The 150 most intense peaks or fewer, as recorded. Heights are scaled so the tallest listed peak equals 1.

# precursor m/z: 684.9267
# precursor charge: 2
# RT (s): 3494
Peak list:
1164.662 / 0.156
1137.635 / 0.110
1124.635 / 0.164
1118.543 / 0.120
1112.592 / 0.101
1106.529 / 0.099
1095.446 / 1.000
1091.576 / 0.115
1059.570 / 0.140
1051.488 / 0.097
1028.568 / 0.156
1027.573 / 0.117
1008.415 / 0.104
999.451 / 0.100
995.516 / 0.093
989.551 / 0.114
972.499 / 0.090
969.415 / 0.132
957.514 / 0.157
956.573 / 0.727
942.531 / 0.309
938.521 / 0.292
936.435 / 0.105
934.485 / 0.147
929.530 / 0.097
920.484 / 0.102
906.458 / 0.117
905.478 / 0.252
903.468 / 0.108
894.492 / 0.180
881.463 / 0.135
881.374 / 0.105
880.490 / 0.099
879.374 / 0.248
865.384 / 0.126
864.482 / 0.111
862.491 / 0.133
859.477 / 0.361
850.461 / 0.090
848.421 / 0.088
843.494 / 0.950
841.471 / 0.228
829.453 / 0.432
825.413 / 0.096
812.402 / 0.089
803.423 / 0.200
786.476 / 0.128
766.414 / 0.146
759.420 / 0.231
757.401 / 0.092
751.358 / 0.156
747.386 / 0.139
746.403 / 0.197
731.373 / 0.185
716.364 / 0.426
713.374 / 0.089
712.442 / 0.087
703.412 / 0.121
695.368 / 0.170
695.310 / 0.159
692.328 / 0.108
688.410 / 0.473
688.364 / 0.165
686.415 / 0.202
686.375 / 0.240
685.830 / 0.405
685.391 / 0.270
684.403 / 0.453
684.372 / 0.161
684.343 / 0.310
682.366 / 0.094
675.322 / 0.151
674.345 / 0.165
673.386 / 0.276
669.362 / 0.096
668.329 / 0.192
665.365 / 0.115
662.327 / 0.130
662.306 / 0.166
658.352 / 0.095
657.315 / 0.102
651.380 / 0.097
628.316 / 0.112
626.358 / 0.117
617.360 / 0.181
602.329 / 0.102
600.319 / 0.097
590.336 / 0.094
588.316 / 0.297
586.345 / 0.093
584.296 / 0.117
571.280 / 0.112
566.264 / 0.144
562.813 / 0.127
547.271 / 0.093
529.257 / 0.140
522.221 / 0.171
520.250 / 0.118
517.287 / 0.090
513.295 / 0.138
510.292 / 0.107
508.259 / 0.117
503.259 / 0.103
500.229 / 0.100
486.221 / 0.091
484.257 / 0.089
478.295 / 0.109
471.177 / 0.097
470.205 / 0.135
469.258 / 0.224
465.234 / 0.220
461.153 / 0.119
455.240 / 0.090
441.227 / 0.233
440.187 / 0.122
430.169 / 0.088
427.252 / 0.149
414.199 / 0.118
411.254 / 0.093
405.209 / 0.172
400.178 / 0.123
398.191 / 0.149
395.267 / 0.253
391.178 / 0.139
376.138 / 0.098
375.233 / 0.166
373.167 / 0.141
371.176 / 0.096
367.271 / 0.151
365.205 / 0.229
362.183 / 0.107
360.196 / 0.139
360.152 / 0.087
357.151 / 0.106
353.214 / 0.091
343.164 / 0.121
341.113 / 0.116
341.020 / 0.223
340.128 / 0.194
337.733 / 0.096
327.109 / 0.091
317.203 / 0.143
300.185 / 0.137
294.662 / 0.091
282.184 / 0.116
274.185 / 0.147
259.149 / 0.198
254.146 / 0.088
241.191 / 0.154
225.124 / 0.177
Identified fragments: 673.386 = y6; 786.476 = y7 +I; 843.494 = y8 +G; 956.573 = y9 +I; 282.184 = b3-18; 395.267 = b4-18
Peptide call: VLSIIGIEQVVAK
Chance of being right: 0.85
PTMs: none
Precursor error: +0.0 ppm
Intensity explained: 10%
Bonds covered: 4 of 12
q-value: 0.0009
Measured neutral mass: 1367.839 Da

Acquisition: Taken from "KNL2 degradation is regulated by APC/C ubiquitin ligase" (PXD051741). The sample analysed here came from Arabidopsis thaliana. Sample details: extract: IgG bead affinity purification, in-gel tryptic digest. Digestion was done with trypsin. Instrument: maXis.